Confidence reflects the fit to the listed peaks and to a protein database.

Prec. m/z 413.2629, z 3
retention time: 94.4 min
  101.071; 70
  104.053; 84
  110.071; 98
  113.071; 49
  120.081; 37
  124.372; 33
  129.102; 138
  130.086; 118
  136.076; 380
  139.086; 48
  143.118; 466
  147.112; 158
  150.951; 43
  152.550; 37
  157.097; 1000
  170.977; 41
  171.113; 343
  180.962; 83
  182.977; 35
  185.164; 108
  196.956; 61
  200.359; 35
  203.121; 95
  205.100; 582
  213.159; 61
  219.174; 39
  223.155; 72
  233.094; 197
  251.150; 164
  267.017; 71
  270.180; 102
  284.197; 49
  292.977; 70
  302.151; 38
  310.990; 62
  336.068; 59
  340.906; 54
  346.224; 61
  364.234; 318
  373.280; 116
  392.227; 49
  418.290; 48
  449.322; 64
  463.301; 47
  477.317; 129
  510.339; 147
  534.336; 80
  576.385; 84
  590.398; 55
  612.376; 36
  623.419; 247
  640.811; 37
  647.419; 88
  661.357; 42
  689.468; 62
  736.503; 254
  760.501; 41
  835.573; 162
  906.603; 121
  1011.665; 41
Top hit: TMVAVILHLLK (confidence 99%)
Molecular formula: C58H104N14O13S | Theoretical neutral mass: 1236.7628 Da | Precursor mass error: +3.3 ppm | Explained intensity: 42% | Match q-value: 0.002 | Source protein: Epithelial splicing regulatory protein 2 (ESRP2, Q9H6T0) | Location: 205-215 | Organism: Homo sapiens
Ion assignments:
imm. M	104.053
imm. H	110.071
y1-H2O	129.102
y1-NH3	130.086
y1	147.112
a2	205.100
b2	233.094
int VAV	270.180
int AVI	284.197
int MVA	302.151
int ILH	364.234
y3	373.280
y7 2+	418.290
int VILH	463.301
int ILHL	477.317
y4	510.339
y5	623.419
y6	736.503
y7	835.573
y8	906.603

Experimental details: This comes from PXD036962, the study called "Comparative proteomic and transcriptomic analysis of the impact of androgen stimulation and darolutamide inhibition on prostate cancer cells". The sample under study is from Homo sapiens. Recorded for this sample: strain: VCaP; material: prostate cancer cell line. Protease for the digest: trypsin. Instrument and fragmentation method: Q Exactive Plus, HCD.